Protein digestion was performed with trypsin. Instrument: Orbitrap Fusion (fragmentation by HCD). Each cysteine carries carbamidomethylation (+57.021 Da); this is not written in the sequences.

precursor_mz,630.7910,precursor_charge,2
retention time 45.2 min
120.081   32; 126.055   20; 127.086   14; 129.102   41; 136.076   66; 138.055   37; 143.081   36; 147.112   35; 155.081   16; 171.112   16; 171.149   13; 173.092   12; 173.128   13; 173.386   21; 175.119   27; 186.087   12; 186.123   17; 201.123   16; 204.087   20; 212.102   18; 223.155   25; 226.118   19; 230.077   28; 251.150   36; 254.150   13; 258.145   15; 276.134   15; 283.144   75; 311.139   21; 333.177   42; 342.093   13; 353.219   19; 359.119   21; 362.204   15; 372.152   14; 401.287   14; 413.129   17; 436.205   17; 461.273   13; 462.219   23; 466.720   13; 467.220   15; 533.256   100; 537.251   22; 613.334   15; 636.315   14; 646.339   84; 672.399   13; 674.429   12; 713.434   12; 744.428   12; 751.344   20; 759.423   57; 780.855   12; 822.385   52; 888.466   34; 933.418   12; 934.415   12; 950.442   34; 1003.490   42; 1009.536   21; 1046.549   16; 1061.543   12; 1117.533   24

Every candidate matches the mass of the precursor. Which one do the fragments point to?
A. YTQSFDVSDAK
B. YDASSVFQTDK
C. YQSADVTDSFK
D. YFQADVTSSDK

Which one? D, YFQADVTSSDK.

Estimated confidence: very high, 99%
Identified fragments:
- immonium F, 120.08
- y(1)-H2O, 129.10
- immonium Y, 136.08
- y(1), 147.11
- a(2), 283.14
- b(2), 311.14
- y(4), 436.21
- y(9)-H2O^2, 466.72
- y(9)-H2O^2 M+1, 467.22
- y(5), 537.25
- y(6), 636.32
- y(7), 751.34
- y(8), 822.39
- y(9)-NH3, 933.42
- y(9)-NH3 M+1, 934.42
- y(9), 950.44